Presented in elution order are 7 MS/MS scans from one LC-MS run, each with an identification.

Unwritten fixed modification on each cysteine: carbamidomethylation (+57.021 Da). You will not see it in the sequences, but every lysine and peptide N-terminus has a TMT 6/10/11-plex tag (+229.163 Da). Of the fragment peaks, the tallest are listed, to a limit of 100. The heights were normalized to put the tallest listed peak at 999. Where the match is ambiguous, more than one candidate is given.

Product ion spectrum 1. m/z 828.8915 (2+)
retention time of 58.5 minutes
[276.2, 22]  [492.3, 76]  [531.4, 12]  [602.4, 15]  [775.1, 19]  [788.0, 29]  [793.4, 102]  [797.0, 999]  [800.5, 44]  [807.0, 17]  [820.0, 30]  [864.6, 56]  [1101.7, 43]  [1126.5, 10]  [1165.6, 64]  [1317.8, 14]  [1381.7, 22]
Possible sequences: {"STLAM(ox)DWDSETR": "90%"}
Error: +1.2 ppm
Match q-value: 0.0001
Observed mass: 1655.768 Da
Peak assignments: y2 276.2, y4 492.3, b3 531.4, b4 602.4, y6 793.4, parent-H2O++ 820.0, b6 864.6, y9 1126.5, b8 1165.6, b10 1381.7

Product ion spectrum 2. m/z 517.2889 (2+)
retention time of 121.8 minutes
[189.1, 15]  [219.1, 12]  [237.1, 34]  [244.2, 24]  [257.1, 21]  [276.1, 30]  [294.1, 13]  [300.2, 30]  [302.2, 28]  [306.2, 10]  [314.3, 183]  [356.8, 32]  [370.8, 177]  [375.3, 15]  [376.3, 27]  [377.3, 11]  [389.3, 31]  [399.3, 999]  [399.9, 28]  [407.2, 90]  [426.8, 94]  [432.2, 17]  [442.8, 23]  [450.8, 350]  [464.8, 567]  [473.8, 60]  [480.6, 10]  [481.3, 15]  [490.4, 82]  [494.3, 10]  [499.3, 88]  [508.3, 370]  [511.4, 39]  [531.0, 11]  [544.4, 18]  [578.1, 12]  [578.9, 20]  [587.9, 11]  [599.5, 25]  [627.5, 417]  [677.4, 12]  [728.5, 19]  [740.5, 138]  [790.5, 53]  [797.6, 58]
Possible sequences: {"LFHLGMS": "99%"}
Error: +0.3 ppm
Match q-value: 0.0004
Observed mass: 1032.563 Da
Peak assignments: y2 237.1, y3-H2O 276.1, y3 294.1, b4++ 370.8, y4-H2O 389.3, b5++ 399.3, y4 407.2, b6++ 464.8, b2 490.4, parent-H2O++ 508.3, a3 599.5, b3 627.5, b4 740.5, b5 797.6

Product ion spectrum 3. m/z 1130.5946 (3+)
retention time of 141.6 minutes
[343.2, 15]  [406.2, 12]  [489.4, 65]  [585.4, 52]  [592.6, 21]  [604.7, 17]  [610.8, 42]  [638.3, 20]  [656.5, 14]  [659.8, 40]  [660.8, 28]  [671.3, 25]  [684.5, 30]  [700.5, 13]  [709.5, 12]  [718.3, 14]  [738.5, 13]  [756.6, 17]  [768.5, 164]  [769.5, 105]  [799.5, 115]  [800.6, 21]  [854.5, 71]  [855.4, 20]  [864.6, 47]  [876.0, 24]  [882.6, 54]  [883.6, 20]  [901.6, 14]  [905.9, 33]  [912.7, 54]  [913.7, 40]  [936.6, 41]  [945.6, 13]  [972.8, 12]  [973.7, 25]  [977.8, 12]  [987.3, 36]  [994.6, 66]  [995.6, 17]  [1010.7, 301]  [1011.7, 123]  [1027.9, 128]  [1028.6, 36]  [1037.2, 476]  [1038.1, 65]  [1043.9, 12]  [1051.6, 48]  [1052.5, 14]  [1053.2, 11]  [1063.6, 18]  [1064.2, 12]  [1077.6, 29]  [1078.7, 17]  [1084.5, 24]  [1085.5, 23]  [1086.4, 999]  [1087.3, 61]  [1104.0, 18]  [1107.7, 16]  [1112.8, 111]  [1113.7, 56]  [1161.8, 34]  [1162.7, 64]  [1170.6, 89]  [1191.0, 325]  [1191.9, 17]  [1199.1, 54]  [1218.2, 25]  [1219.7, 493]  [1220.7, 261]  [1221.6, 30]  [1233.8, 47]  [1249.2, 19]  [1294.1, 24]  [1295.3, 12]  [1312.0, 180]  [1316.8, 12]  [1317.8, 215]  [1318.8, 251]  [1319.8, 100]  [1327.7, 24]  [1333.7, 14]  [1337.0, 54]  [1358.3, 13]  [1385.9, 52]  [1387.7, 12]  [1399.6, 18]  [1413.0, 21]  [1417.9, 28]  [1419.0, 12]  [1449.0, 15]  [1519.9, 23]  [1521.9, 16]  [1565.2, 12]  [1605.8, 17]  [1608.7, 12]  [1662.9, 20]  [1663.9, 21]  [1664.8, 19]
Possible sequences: {"HISPAFQPPLPPTDGSTVVPAGPEPPPQSSR": "98%"}
Error: +0.0 ppm
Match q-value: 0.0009
Observed mass: 3388.762 Da
Peak assignments: y6 671.3, y7 768.5, y7 iso1 769.5, b6 882.6, b6 iso1 883.6, b16++ 936.6, b17++ 987.3, y9 994.6, y9 iso1 995.6, b7 1010.7, b7 iso1 1011.7, y21++ 1037.2, y10 1051.6, y10 iso1 1052.5, b19++ 1086.4, b21++ 1170.6, y24++ 1191.0, y12 1219.7, y12 iso1 1220.7, b24++ 1312.0, b10 1317.8, y13 1318.8, y13 iso1 1319.8, y14 1417.9, y14 iso1 1419.0, y17 1662.9, y17 iso1 1663.9

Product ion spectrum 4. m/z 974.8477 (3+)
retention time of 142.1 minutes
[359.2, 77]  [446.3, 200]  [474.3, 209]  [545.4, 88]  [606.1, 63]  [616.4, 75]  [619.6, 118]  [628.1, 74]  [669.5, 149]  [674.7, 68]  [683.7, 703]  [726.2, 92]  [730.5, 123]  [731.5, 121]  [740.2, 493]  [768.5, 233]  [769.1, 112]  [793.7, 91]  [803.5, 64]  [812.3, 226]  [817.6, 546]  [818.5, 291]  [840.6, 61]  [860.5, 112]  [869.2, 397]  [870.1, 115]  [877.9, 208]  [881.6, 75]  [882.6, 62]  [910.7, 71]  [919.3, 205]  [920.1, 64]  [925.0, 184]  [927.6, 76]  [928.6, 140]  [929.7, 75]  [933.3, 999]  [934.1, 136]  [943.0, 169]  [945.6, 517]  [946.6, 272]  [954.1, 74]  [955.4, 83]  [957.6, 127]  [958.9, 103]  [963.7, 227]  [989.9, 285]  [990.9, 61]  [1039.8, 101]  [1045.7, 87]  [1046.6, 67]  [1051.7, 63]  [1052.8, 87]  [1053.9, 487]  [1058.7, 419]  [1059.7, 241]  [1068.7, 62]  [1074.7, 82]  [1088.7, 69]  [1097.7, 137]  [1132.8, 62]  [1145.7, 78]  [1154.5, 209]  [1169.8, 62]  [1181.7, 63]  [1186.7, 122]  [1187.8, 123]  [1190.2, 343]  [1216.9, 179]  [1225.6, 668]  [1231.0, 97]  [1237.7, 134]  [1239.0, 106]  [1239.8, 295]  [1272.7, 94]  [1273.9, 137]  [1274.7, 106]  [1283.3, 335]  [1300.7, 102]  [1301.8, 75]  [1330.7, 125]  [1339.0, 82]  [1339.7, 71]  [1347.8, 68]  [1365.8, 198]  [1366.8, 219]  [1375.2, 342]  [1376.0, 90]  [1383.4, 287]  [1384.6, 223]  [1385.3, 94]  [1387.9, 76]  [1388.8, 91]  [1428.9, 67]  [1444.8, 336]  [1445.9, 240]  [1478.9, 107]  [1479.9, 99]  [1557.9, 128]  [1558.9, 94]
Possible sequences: {"EDRPISFYQLGSNQLQSNAVSLAR": "99%"}
Error: +0.5 ppm
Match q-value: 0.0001
Observed mass: 2921.521 Da
Peak assignments: y4 446.3, b2 474.3, y5 545.4, y6 616.4, b8++ 619.6, b9++ 683.7, y7 730.5, b10++ 740.2, b11++ 768.5, b12++ 812.3, y8 817.6, y8 iso1 818.5, b5 840.6, b13++ 869.2, y17++ 925.0, y9-NH3 928.6, y9-NH3 iso1 929.7, b14++ 933.3, y9 945.6, y9 iso1 946.6, b15++ or y18-H2O++ 989.9, b16++ 1053.9, y10 1058.7, y10 iso1 1059.7, b7 1074.7, b18++ 1154.5, y11-NH3 1169.8, y11 1186.7, y22++ 1225.6, b8 1237.7, b21-H2O++ or y23-H2O++ 1273.9, y12 1300.7, y12 iso1 1301.8, b9-H2O 1347.8, b9 1365.8, b23++ 1375.2, y13 1387.9, y14 1444.8, y14 iso1 1445.9, b10 1478.9, b10 iso1 1479.9, y15 1557.9, y15 iso1 1558.9

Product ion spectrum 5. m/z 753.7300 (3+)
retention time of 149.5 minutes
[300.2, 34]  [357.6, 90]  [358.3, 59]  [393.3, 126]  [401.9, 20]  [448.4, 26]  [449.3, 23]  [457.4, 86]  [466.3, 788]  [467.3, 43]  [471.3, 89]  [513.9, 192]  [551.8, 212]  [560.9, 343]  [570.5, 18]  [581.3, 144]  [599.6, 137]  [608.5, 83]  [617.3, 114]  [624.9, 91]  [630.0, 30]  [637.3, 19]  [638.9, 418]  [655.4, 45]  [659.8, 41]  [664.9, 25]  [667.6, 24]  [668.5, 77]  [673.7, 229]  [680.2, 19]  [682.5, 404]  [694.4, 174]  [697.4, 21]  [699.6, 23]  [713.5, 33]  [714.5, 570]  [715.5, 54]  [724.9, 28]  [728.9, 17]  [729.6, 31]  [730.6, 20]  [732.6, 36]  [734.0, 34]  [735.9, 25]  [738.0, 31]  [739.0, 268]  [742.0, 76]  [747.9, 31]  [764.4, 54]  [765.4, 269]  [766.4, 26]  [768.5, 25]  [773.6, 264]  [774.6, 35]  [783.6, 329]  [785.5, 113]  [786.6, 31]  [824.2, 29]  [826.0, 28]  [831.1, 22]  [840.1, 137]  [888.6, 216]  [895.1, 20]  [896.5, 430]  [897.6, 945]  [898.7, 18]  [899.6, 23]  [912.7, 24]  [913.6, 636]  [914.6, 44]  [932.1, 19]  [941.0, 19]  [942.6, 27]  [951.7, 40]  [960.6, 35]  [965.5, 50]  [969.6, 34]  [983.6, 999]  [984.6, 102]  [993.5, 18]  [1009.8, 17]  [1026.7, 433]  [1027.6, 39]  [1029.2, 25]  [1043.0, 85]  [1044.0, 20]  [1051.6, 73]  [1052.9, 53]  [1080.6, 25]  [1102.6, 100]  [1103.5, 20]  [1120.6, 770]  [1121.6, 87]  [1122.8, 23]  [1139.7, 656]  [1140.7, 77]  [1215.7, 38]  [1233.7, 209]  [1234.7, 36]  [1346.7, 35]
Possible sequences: {"QLQDAQILHSMAIDSGFR": "99%"}
Error: +0.1 ppm
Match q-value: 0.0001
Observed mass: 2258.168 Da
Peak assignments: b1 358.3, b5++ 393.3, b6++ 457.4, y4 466.3, y4 iso1 467.3, b2 471.3, b7++ 513.9, y10-H2O++ 551.8, y10++ 560.9, y5 581.3, b3 599.6, y11-H2O++ 608.5, y11++ 617.3, b9++ 638.9, b10-H2O++ or y12++ 673.7, b10++ 682.5, y6 694.4, b4 714.5, b4 iso1 715.5, y13++ 738.0, b11-H2O++ 739.0, y7 765.4, y7 iso1 766.4, b5-NH3 768.5, y14++ 773.6, b12++ 783.6, b5 785.5, b5 iso1 786.6, b13++ 840.1, b14-H2O++ 888.6, y16++ 895.1, y8 896.5, b14++ 897.6, b6 913.6, b6 iso1 914.6, y17++ 951.7, y9-H2O 965.5, b16++ 969.6, y9 983.6, y9 iso1 984.6, b7 1026.7, b7 iso1 1027.6, b17++ 1043.0, y10-H2O 1102.6, y10 1120.6, y10 iso1 1121.6, b8 1139.7, b8 iso1 1140.7, y11-H2O 1215.7, y11 1233.7, y11 iso1 1234.7, y12 1346.7

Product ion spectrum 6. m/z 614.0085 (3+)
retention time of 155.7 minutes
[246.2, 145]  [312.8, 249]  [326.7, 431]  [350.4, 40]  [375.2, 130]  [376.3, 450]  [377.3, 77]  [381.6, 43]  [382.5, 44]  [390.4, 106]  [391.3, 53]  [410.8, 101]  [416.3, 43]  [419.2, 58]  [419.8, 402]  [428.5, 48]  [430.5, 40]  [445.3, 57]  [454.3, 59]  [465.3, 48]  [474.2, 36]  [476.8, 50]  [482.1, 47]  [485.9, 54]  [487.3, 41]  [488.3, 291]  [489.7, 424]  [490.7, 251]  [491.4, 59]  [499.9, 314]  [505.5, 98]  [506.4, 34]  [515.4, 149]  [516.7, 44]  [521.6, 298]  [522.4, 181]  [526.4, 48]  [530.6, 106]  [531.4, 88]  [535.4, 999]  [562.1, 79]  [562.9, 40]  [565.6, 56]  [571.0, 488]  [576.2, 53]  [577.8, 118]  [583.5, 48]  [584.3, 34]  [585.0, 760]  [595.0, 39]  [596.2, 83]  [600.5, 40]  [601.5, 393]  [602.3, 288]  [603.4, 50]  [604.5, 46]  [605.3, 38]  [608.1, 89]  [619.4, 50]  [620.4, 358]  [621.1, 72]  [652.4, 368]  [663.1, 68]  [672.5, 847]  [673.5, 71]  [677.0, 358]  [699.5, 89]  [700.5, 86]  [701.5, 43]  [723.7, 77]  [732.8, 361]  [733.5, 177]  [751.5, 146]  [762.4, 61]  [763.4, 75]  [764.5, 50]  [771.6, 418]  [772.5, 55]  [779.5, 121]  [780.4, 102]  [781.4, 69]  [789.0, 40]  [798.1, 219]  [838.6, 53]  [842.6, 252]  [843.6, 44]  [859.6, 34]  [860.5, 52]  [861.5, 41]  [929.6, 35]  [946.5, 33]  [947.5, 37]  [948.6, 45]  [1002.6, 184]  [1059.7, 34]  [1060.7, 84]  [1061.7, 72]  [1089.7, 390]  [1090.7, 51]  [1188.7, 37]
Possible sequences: {"WVHVSCAVAILEAR": "99%"}
Error: +0.5 ppm
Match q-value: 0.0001
Observed mass: 1839.004 Da
Peak assignments: y2 246.2, b3++ 326.7, y3 375.2, b4++ 376.3, b1 416.3, b5++ 419.8, y4 488.3, b6++ 499.9, b2 515.4, b7++ 535.4, b8++ 585.0, y11++ 595.0, y5 601.5, parent-H2O+++ 608.1, b9++ 620.4, b3 652.4, y6 672.5, y6 iso1 673.5, b10++ 677.0, b4-H2O or b11++ 733.5, b4 751.5, y7 771.6, y7 iso1 772.5, b12++ 798.1, b5 838.6, y8 842.6, y8 iso1 843.6, y9 1002.6, y10 1089.7, y10 iso1 1090.7, y11 1188.7

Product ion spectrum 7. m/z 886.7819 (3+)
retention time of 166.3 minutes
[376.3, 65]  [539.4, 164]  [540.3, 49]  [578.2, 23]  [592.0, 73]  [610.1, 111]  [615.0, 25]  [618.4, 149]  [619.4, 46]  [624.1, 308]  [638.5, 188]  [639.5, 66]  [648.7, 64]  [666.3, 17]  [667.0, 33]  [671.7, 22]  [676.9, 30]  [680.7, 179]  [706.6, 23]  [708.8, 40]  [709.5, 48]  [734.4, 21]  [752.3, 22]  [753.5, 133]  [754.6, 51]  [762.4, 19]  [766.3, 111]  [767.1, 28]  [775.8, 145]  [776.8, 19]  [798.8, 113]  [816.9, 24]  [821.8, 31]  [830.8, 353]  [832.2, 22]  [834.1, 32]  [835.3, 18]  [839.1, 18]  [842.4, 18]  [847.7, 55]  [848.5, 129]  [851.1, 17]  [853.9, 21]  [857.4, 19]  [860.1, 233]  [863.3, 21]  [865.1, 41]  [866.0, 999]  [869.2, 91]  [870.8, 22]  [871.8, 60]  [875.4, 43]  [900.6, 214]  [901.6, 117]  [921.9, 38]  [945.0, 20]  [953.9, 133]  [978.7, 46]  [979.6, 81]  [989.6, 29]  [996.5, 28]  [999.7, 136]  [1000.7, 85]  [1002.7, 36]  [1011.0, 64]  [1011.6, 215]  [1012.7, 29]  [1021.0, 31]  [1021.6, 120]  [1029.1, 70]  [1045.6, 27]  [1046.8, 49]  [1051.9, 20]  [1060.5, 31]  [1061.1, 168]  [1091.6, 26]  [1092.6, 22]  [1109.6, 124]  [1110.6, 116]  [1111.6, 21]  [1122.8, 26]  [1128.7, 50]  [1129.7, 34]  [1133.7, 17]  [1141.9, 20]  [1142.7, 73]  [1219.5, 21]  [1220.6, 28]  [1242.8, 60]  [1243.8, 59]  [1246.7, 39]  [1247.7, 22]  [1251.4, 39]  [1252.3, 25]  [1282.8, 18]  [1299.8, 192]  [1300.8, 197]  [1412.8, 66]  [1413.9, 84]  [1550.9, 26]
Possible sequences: {"WSDGSM(ox)SLHLGNEVFDVYK": "99%"}
Error: +1.4 ppm
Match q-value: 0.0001
Observed mass: 2657.324 Da
Peak assignments: y1 376.3, y2 539.4, y2 iso1 540.3, b3 618.4, b3 iso1 619.4, b9++ 624.1, y3 638.5, y3 iso1 639.5, b10++ 680.7, y4 753.5, y4 iso1 754.6, b5 762.4, b12++ or y11-H2O++ 766.3, y11++ 775.8, b13++ 830.8, y12++ 832.2, y5 900.6, y5 iso1 901.6, b15++ 953.9, b7 996.5, y6 999.7, y6 iso1 1000.7, b8-H2O 1091.6, b8-H2O iso1 1092.6, b8 1109.6, y7 1128.7, y7 iso1 1129.7, y8 1242.8, y8 iso1 1243.8, b9 1246.7, b9 iso1 1247.7, y9 1299.8, y9 iso1 1300.8, y10 1412.8

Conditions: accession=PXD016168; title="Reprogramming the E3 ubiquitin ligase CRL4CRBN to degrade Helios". Sampled organism(s): Homo sapiens. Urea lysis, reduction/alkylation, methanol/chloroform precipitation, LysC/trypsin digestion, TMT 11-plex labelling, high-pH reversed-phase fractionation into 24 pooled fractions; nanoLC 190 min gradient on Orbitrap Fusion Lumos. Recorded for this sample: run type: fraction series; strain: Jurkat; material: cells; health: T-cell acute lymphoblastic leukemia cell line; time: 4 hours; tmt channels: vehicle (DMSO) x3, ALV1 1 µM, ALV2 1 µM; fraction: 17. For digestion, trypsin was used. Peptides were fragmented with CID and the spectra were recorded on Orbitrap Fusion Lumos. The fragment scans are low resolution (about ±0.5 m/z).